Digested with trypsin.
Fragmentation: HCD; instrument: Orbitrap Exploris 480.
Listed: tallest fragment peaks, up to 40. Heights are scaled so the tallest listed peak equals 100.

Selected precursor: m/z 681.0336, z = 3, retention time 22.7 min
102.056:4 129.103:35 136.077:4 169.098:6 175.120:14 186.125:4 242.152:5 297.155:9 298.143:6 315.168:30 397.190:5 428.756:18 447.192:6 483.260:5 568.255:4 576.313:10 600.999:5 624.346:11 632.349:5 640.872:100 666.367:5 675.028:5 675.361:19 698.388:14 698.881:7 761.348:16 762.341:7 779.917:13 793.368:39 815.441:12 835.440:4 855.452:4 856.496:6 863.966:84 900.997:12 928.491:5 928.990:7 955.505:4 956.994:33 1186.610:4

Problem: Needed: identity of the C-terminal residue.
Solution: R (arginine).

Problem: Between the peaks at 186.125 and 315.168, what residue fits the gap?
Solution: A difference of 129.043 is observed; it matches glutamate (E), residue mass 129.043.

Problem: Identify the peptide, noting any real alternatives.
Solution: KGEPAYDPVLDTVRPVER (prob. 99%)

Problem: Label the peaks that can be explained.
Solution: 102.056 -> immonium E; 136.077 -> immonium Y; 169.098 -> b2-17; 175.120 -> y1; 186.125 -> b2; 297.155 -> b3-18; 298.143 -> b3-17; 315.168 -> b3; 428.756 -> y7(2+); 447.192 -> int. PAYD; 483.260 -> b5; 576.313 -> y15(3+); 640.872 -> y11(2+); 675.028 -> parent-18(3+); 675.361 -> parent-17(3+); 698.388 -> y12(2+); 761.348 -> b7; 779.917 -> y13(2+); 815.441 -> y14(2+); 855.452 -> y15-17(2+); 856.496 -> y7; 863.966 -> y15(2+); 928.491 -> y16(2+); 928.990 -> y16(2+) M+1; 956.994 -> y17(2+)